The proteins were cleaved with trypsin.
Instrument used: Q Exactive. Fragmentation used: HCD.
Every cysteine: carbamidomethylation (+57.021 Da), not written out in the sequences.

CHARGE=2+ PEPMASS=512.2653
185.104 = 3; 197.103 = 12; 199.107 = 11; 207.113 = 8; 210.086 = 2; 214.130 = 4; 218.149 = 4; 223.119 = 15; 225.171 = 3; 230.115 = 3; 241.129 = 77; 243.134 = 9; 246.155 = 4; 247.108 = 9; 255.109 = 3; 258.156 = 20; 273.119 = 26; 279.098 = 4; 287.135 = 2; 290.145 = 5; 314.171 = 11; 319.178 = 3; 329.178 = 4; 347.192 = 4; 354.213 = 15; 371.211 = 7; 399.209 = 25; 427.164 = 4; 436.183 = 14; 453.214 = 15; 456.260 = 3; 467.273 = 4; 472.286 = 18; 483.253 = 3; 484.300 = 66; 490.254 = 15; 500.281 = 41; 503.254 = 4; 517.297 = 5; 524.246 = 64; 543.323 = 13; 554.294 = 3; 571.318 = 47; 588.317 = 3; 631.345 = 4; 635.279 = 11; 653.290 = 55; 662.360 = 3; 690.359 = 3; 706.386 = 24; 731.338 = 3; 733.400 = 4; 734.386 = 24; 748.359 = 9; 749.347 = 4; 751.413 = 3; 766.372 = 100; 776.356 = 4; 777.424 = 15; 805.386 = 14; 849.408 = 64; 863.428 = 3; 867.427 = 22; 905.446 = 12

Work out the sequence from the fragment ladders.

Converting the precursor at m/z 512.2653 (2+) to neutral mass gives 1022.516 Da.

Reading from the C-terminal end, the y series starts at water plus a proton (19.018):
y2 290.145: +271.127 = a gap that fits D + R (order open)
y3 453.214: +163.069 = Y
y4 524.246: +71.032 = A
y5 653.290: +129.044 = E
y6 766.372: +113.082 = L/I
Between the last y ion and the whole peptide (MH+): 257.15 = a gap that fits E + K, or R + T (order open)

b ions, from the N-terminus, starting at a proton (1.007):
b2 258.156: +257.149 = a gap that fits E + K, or R + T (order open)
b4 500.281: +242.125 = a gap that fits E + L/I, or K + N (order open)
b5 571.318: +71.037 = A
b6 734.386: +163.068 = Y
b7 849.408: +115.022 = D
Between the last b ion and the whole peptide (MH+ - H2O): 156.10 = R

Combined: [257.149 Da]LEAYDR. These steps give only the mass of each gap. Leu and Ile weigh the same, so both are written L.

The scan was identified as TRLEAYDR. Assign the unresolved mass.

257.149: TR, 257.149 by calculation
Whole peptide: calculated 1022.515 Da, measured 1022.516.

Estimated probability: 0.99
Peaks accounted for:
  241.129 b2-NH3
  243.134 int(LE)
  258.156 b2
  273.119 y2-NH3
  279.098 int(YD)
  290.145 y2
  314.171 int(LEA)
  354.213 b3-NH3
  436.183 y3-NH3
  453.214 y3
  472.286 a4
  483.253 b4-NH3
  500.281 b4
  503.254 parent-H2O++
  524.246 y4
  543.323 a5
  554.294 b5-NH3
  571.318 b5
  635.279 y5-H2O
  653.290 y5
  706.386 a6
  734.386 b6
  748.359 y6-H2O
  749.347 y6-NH3
  766.372 y6
  849.408 b7
  905.446 y7-NH3